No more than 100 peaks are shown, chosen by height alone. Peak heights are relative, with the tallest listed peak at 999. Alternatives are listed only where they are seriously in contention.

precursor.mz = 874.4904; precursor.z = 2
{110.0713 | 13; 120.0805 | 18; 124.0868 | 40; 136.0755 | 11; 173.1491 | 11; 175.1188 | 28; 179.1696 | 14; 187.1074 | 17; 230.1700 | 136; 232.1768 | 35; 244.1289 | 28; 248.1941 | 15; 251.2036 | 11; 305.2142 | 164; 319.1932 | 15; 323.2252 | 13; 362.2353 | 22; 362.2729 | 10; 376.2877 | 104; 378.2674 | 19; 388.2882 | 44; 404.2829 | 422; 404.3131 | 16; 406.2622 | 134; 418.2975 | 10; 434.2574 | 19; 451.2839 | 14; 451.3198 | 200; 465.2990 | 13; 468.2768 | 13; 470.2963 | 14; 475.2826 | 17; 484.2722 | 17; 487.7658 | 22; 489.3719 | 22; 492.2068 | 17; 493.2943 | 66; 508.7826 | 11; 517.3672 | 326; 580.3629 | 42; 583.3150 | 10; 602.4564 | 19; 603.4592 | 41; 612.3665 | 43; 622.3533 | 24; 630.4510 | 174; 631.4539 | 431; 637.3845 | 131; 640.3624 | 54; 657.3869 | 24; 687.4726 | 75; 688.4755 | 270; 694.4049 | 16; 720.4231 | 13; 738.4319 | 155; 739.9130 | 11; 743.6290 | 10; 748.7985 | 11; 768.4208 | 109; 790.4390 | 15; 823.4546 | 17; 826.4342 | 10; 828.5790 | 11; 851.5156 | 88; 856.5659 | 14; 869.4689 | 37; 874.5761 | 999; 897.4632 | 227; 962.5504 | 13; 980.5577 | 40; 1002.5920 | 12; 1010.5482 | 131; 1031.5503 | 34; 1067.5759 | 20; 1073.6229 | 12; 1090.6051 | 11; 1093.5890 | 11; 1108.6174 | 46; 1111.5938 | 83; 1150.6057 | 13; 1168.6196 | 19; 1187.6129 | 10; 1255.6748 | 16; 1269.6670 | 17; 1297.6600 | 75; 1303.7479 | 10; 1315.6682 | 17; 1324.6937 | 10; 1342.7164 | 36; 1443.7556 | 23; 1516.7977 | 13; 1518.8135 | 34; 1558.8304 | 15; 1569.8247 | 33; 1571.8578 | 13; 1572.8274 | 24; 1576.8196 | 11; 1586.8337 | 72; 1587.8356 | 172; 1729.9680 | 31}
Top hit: (tmtpro)-TSFQELTGEK(tmtpro)
How sure: confident
Modified residues: a TMTpro tag on the N-terminus and a TMTpro tag on K10
Theoretical neutral mass: 1746.9649 Da
Share of listed intensity explained: 33%
Bond coverage: 9 of 9
Neutral mass: 1746.966 Da
Peptide ends: one end was not made by the enzyme
Order not shown by the fragments: none
Fragment matches:
120.0805  imm(F)
305.2142  whole tag
378.2674  a_1
406.2622  b_1
451.3198  y_1
465.2990  a_2
475.2826  b_2-H2O
492.2068  int SFQE
493.2943  b_2
580.3629  y_2
612.3665  a_3
622.3533  b_3-H2O
637.3845  y_3
640.3624  b_3
720.4231  y_4-H2O
738.4319  y_4
768.4208  b_4
851.5156  y_5
869.4689  a_5
897.4632  b_5
962.5504  y_6-H2O
980.5577  y_6
1010.5482  b_6
1090.6051  y_7-H2O
1093.5890  b_7-H2O
1108.6174  y_7
1111.5938  b_7
1150.6057  b_8-H2O
1168.6196  b_8
1255.6748  y_8
1269.6670  a_9
1297.6600  b_9
1342.7164  y_9

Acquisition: The sample material stems from Mus musculus. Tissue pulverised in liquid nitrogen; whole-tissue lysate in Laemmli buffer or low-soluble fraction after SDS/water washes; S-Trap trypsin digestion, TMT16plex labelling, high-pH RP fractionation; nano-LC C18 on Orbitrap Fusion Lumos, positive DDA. Recorded for this sample: strain: C57BL/6J; genotype: wild type; mixed in run: ages 6, 15, 24 and 30 months. The proteins underwent trypsin digestion. Data were collected on Orbitrap Fusion Lumos.